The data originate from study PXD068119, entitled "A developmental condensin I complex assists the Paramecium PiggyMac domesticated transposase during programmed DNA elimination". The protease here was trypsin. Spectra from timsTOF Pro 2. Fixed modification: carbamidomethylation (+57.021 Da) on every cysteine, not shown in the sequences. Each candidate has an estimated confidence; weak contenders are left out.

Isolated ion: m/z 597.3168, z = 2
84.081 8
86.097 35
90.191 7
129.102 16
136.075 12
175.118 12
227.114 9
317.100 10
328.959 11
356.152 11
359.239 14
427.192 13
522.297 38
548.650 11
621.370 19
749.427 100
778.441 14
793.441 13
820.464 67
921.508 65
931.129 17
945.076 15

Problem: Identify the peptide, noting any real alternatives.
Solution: GGGTTAQVYAIR (firm, 99%)

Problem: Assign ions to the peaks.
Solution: 86.097 imm L/I | 136.075 imm Y | 175.118 y1+ | 356.152 b5-H2O+ | 359.239 y3+ | 427.192 b6-H2O+ | 522.297 y4+ | 621.370 y5+ | 749.427 y6+ | 820.464 y7+ | 921.508 y8+

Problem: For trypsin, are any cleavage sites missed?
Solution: Missed sites: 0.